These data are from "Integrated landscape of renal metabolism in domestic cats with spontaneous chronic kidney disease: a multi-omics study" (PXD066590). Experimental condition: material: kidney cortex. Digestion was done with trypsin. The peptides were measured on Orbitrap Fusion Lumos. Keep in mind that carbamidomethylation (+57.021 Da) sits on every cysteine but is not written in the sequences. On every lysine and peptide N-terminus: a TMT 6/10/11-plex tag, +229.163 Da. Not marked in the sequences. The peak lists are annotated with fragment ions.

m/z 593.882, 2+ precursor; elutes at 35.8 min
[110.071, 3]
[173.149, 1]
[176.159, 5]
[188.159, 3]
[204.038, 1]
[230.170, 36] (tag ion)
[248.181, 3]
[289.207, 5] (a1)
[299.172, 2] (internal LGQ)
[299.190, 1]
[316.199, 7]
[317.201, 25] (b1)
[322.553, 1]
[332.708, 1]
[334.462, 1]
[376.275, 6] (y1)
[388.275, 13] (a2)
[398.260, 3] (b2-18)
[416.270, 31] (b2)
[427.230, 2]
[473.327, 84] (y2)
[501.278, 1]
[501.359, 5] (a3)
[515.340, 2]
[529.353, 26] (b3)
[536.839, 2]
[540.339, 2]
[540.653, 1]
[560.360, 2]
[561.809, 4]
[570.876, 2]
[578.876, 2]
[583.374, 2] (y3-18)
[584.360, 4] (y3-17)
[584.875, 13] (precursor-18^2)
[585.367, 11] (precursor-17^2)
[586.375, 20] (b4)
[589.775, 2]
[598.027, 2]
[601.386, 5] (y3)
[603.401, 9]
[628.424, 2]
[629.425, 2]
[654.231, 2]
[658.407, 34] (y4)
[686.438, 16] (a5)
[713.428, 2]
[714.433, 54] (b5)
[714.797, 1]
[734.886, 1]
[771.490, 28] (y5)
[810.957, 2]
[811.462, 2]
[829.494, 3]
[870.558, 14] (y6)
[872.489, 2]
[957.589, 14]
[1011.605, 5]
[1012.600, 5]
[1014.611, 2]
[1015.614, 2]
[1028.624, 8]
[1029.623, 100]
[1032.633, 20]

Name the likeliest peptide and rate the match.
SVLGQPK
Est. probability: 99%

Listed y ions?
y1, y2, y3, y4, y5 and y6.

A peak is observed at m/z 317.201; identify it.
m/z 317.201 is due to b1, that is, the first residue (S), charge 1+.